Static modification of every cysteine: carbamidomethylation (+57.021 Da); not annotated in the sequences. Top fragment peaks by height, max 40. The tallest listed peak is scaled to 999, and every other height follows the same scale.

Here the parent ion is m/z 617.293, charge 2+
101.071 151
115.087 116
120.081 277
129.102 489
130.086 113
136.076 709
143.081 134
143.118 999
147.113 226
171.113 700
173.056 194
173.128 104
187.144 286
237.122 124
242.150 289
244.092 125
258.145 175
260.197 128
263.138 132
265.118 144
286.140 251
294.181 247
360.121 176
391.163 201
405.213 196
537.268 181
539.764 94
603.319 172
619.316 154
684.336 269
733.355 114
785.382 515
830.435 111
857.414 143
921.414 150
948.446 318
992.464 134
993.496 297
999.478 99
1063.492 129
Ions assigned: 101.071 [immonium Q] | 120.081 [immonium F] | 129.102 [y1-H2O] | 130.086 [y1-NH3] | 136.076 [immonium Y] | 147.113 [y1] | 173.056 [b2] | 258.145 [a3] | 286.140 [b3] | 294.181 [y2] | 391.163 [int(FDQ)] | 405.213 [y3-NH3] | 537.268 [y4] | 684.336 [y5] | 785.382 [y6] | 948.446 [y7]
ID: DGLYTFDQFK
Certainty: near certain
Theoretical neutral mass: 1232.5714 Da | Explained intensity: 47% | Backbone bonds with an ion: 7 of 9 | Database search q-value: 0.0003 | Organism: Vibrio anguillarum | Measured neutral mass: 1232.571 Da | Order not shown by the fragments: D1-G2, D7-Q8

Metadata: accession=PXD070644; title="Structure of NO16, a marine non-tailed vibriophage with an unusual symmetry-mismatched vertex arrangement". The study's record names Vibrio anguillarum and Elsinorevirus NO16. Experimental condition: material: SDS-PAGE gel band (60 kDa) of purified phage preparation; extract: in-gel trypsin digestion. Digestion enzyme: trypsin. Setup: Orbitrap Exploris 240, HCD.